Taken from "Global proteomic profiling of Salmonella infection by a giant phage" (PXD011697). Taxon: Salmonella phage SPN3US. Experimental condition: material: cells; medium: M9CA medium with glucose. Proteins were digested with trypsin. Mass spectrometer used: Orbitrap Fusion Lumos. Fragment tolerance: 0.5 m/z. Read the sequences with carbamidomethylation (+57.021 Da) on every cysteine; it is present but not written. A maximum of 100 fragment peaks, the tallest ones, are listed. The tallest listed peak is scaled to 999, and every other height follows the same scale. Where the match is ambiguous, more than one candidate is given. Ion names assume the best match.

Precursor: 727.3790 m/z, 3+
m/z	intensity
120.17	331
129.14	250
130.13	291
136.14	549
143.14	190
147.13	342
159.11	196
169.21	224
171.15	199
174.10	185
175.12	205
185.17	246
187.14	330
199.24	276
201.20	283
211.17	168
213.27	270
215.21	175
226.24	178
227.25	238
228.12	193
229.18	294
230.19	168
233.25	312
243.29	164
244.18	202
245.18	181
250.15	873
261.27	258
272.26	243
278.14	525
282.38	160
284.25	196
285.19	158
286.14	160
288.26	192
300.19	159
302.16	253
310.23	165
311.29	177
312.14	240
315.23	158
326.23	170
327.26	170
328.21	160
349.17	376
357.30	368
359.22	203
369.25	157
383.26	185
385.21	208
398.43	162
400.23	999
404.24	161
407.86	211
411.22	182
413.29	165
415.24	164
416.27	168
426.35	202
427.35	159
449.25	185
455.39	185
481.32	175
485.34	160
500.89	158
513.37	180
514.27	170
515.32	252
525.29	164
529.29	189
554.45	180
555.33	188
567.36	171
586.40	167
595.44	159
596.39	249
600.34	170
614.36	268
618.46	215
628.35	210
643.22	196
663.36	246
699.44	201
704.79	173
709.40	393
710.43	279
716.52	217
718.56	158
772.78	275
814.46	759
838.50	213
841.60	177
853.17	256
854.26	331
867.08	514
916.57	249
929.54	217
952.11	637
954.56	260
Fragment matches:
175.12: y1
404.24: y4
814.46: y8
929.54: y9
529.29: y10^2
586.40: y11^2
716.52: y13^2
838.50: y15^2
867.08: y16^2
916.57: y17^2
952.11: y18^2
278.14: b2
349.17: b3
250.15: a2
120.17: imm F
136.14: imm Y
Candidate: NYAVGMIFLNKDPELAAASR
Chance of being right: 0.50
Could also be: NYAVGMLFLNKDPELAAASR (0.50)
Leucine and isoleucine cannot be told apart here.
Neutral mass: 2179.115 Da